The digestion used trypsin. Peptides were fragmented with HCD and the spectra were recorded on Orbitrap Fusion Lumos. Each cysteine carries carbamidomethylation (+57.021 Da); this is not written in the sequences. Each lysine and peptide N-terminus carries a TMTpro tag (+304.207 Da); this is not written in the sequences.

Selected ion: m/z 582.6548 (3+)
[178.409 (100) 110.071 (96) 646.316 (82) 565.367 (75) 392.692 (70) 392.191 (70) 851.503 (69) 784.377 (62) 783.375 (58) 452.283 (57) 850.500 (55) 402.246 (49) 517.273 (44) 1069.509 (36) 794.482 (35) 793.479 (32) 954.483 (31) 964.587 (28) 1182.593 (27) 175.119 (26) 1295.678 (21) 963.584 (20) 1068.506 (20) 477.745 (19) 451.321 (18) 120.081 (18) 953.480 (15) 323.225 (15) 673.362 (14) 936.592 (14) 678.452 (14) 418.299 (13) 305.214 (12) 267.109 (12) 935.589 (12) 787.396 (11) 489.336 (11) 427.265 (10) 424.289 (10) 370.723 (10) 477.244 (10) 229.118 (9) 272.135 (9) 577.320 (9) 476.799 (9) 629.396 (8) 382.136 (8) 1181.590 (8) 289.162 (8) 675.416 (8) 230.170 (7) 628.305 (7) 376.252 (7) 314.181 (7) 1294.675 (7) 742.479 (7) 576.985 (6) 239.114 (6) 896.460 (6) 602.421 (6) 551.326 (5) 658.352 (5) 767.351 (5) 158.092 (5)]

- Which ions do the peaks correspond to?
  110.071 (imm. H) | 120.081 (imm. F) | 158.092 (y1-NH3) | 175.119 (y1) | 229.118 (int. LD) | 239.114 (int. HE-CO) | 267.109 (int. HE) | 272.135 (y2-NH3) | 289.162 (y2) | 305.214 (tag ion) | 382.136 (int. HED) | 392.191 (y6^2) | 392.692 (y6^2+i) | 402.246 (y3) | 424.289 (a1) | 452.283 (b1) | 477.244 (y8^2) | 517.273 (y4) | 565.367 (b2) | 576.985 (precursor-NH3^3) | 577.320 (precursor-NH3^3+i) | 628.305 (y5-H2O) | 646.316 (y5) | 678.452 (b3) | 783.375 (y6) | 793.479 (b4) | 850.500 (b5) | 896.460 (y7) | 935.589 (a6) | 936.592 (a6+i) | 953.480 (y8) | 963.584 (b6) | 1068.506 (y9) | 1181.590 (y10) | 1294.675 (y11)

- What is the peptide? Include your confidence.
    FLLDGLHEDLNR - secure, 99%

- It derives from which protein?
  Ubiquitin carboxyl-terminal hydrolase 6 (USP6, P35125), residues 630 to 641; the same sequence is also encoded elsewhere (other genes: 5).

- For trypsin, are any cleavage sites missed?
  There are none.

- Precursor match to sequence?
  Against the calculated m/z of 582.6550, the error is -0.4 ppm.